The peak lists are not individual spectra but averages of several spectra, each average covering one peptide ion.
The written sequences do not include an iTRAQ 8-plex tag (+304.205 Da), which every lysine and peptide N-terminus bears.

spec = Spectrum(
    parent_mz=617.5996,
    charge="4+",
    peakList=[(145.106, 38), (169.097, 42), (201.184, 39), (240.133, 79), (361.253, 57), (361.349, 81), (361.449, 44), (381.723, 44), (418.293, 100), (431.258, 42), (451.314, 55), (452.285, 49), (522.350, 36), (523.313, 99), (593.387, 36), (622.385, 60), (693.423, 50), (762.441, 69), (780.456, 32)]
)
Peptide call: FAVASVAAVSADAGGGAPAAAK - 90%
Modified residues: only the fixed ones
Molecular formula: C95[13C]14H179N29[15N]2O33
Cleavages seen: 8 of 21
Taxon: Arabidopsis thaliana
Stretches of unproven order: V6-A19
Labelled peaks: 169.10 [int(AP)] | 240.13 [int(APA)] | 451.31 [y1] | 452.29 [b1] | 522.35 [y2] | 523.31 [b2] | 593.39 [y3] | 622.39 [b3] | 693.42 [b4] | 762.44 [b5-H2O] | 780.46 [b5]

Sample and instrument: The sample is from Arabidopsis thaliana. These are HCD spectra.